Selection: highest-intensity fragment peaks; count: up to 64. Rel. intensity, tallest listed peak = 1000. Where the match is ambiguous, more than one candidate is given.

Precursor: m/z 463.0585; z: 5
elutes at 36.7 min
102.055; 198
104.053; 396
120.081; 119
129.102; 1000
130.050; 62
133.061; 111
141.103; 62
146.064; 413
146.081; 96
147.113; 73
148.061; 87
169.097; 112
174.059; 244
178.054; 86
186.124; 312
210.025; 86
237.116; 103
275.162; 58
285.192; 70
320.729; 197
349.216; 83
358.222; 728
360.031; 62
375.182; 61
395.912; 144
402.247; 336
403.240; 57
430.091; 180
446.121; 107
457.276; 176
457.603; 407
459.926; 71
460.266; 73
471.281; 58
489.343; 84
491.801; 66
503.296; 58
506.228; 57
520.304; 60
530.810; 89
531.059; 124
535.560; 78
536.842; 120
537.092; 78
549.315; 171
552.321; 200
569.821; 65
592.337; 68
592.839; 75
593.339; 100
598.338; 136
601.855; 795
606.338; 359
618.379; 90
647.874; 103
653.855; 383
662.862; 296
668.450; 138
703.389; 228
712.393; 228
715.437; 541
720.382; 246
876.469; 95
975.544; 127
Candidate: [Acetyl]-MEGVEEKKKEVPAVPETLKK
Confidence: 0.90
Calculated monoisotopic mass: 2310.2505 Da
Intensity explained: 34%
Cleavages seen: 6 of 19
Taxon: Homo sapiens
Ion assignments: 147.11: y1; 489.34: y4; 618.38: y5; 715.44: y6; 358.22: y6^2; 491.80: y9^2; 174.06: b1; 129.10: y1-18; 349.22: y6-18^2; 146.06: a1; 102.06: E immonium; 104.05: M immonium
Likely interfering peptide: GKVKVGVNGFGRIG [z=3] - 186.12: b2; 285.19: b3; 402.25: y4; 549.32: y5; 606.34: y6; 668.45: b7; 720.38: y7; 876.47: y9; 975.54: y10

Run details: The sample comes from Homo sapiens. Conditions of this sample: genotype: wild type. No protease digestion was performed before the peptides were measured. The mass spectrometer was Orbitrap Exploris 480.